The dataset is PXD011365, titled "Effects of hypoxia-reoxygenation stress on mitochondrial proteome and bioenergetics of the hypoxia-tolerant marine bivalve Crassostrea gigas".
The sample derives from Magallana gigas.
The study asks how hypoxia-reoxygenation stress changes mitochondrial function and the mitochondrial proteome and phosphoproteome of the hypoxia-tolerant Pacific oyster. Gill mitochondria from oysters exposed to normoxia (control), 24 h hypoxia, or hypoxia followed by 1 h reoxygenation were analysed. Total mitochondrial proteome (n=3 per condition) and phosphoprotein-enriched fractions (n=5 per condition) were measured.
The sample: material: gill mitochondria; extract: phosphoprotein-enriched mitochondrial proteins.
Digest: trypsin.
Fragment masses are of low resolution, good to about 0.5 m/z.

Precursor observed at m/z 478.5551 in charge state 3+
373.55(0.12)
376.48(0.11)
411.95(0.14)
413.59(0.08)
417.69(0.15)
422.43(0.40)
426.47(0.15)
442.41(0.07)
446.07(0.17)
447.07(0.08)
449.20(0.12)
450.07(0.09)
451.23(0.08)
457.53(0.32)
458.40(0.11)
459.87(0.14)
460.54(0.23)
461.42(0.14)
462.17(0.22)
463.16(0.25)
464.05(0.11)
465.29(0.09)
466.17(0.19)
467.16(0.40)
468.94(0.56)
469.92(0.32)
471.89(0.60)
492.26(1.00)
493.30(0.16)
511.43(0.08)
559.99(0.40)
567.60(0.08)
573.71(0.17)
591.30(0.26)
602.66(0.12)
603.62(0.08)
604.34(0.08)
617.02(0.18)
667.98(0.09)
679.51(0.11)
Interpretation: VKEDPNC[Carbamidomethyl]VGQC[Carbamidomethyl]K
How sure: 99%
Could also be: none in contention
Theoretical neutral mass: 1432.6439 Da; Mass error: -0.3 ppm; Intensity explained: 32%; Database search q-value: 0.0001; Order not shown by the fragments: K2-N6, G9-K12
Ion assignments:
y6^2: 376.48
b7^2: 422.43
b8^2: 471.89
y4: 492.26
y4+i: 493.30
y5: 591.30
y11^2: 667.98